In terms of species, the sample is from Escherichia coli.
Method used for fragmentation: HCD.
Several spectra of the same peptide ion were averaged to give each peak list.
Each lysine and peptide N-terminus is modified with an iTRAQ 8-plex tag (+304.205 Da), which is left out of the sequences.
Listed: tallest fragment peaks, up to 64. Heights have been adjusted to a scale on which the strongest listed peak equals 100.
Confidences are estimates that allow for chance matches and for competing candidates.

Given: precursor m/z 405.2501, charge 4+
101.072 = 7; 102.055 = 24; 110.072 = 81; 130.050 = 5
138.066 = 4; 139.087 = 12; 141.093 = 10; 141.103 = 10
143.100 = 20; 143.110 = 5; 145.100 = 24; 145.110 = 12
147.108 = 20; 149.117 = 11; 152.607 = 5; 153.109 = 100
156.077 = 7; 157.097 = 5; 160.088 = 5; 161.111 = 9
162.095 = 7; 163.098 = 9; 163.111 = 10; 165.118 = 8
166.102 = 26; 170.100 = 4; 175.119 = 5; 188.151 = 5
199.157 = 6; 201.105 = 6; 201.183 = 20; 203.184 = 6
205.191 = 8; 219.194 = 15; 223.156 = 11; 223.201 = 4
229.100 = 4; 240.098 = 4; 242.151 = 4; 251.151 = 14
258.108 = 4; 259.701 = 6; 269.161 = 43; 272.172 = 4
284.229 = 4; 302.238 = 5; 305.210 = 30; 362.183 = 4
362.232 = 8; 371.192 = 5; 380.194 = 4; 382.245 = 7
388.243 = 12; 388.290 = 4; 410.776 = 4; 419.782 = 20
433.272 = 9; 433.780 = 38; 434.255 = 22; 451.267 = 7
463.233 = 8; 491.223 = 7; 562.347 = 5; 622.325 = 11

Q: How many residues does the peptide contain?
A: It has 8 residues.

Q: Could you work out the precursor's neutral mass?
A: By the relation M = (m/z − 1.00728) × 4, M is 1616.971 Da.

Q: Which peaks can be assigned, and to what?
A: {"269.161": "y2 +HI", "382.245": "y3 +L", "434.255": "b1 +E", "433.780": "b2++ +K", "251.151": "y2-H2O", "622.325": "y5-NH3", "362.183": "int. ELH-H2O", "371.192": "int. LQE", "380.194": "int. ELH", "101.072": "Q immonium", "102.055": "E immonium", "110.072": "H immonium", "305.210": "whole tag"}

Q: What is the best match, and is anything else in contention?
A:
- EKLQELHI (0.99)

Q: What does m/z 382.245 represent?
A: Peak m/z 382.245 -> y3: the last 3 residues (LHI), charge 1+.